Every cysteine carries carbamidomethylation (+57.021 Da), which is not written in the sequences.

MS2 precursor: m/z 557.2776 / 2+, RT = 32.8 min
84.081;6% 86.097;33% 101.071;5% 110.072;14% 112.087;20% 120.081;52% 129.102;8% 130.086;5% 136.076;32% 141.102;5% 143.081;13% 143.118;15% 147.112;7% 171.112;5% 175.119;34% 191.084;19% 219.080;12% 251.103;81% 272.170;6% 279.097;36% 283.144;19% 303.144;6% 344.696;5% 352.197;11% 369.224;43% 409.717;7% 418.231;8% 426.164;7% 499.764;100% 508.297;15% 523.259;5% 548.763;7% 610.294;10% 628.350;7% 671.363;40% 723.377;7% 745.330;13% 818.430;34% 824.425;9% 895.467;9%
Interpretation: DYFYRPPR, 0.99
PTMs: none
Explained intensity: 71%
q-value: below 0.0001
Protein's organism: Myxococcus xanthus
Order not shown by the fragments: Y4-R5
Marked peaks: 112.09 imm R-NH3; 120.08 imm F; 136.08 imm Y; 175.12 y1; 251.10 a2; 272.17 y2; 279.10 b2; 344.70 y5++; 352.20 y3-NH3; 369.22 y3; 409.72 y6-NH3++; 418.23 y6++; 426.16 b3; 499.76 y7++; 508.30 y4-NH3; 548.76 p-NH3++; 671.36 y5-NH3; 745.33 b5; 818.43 y6-NH3

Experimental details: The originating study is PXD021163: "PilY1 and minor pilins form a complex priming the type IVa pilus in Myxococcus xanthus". The specimen is from Myxococcus xanthus DK 1622. Conditions of this sample: strain: DK1622 derivative. Proteins were cut into peptides with trypsin. Recorded on Q Exactive.